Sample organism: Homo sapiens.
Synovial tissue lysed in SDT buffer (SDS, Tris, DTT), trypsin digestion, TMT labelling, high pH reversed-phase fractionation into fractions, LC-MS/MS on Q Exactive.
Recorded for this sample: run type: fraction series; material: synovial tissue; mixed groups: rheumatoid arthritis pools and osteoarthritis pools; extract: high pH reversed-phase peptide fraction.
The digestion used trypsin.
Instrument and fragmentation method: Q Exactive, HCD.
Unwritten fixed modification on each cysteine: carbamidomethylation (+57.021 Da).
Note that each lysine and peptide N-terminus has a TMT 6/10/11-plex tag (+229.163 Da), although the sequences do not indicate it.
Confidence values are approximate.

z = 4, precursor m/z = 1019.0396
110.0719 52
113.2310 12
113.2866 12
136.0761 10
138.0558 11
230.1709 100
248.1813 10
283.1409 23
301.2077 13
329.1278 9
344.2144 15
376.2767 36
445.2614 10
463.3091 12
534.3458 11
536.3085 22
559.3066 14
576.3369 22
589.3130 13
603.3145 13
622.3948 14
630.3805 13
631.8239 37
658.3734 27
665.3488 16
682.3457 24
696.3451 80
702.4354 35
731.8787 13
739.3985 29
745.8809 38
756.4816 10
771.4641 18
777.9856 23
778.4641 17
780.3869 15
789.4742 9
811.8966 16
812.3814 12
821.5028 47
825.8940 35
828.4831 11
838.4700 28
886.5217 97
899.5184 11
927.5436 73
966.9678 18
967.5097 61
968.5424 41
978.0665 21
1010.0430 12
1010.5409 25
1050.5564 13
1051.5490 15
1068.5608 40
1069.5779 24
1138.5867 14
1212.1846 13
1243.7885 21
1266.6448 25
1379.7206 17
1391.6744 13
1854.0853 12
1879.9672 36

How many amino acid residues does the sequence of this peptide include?
Number of residues: 31.

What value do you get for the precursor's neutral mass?
It comes to 4072.129 Da, via (m/z − 1.00728) × 4.

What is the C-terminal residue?
Lysine (K).

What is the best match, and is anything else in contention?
{"AFQYVETHGEVCPANWTPDSPTIKPSPAASK": "secure"}

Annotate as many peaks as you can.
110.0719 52 immonium H
113.2310 12 unassigned
113.2866 12 unassigned
136.0761 10 immonium Y
138.0558 11 unassigned
230.1709 100 tag ion
248.1813 10 unassigned
283.1409 23 int. PAN
301.2077 13 b1
329.1278 9 int. CPA
344.2144 15 unassigned
376.2767 36 y1
445.2614 10 unassigned
463.3091 12 y2
534.3458 11 y3
536.3085 22 unassigned
559.3066 14 b3-NH3
576.3369 22 b3
589.3130 13 unassigned
603.3145 13 b8^2
622.3948 14 y8^2
630.3805 13 unassigned
631.8239 37 b9^2
658.3734 27 unassigned
665.3488 16 unassigned
682.3457 24 unassigned
696.3451 80 b10^2
702.4354 35 y5
731.8787 13 unassigned
739.3985 29 b4
745.8809 38 b11^2
756.4816 10 unassigned
771.4641 18 y6-H2O
777.9856 23 y11^2
778.4641 17 unassigned
780.3869 15 unassigned
789.4742 9 y6
811.8966 16 unassigned
812.3814 12 unassigned
821.5028 47 y12^2
825.8940 35 b12^2
828.4831 11 unassigned
838.4700 28 b5
886.5217 97 y7
899.5184 11 unassigned
927.5436 73 y14^2
966.9678 18 b15^2
967.5097 61 b6
968.5424 41 unassigned
978.0665 21 y15^2
1010.0430 12 unassigned
1010.5409 25 unassigned
1050.5564 13 b7-H2O
1051.5490 15 unassigned
1068.5608 40 b7
1069.5779 24 unassigned
1138.5867 14 unassigned
1212.1846 13 y19^2
1243.7885 21 y8
1266.6448 25 unassigned
1379.7206 17 unassigned
1391.6744 13 b10
1854.0853 12 y14
1879.9672 36 unassigned

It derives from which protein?
Thioredoxin-dependent peroxide reductase, mitochondrial (PRDX3, P30048), residues 218 to 248.

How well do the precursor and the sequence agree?
A theoretical m/z of 1019.0316 puts the error at +7.9 ppm.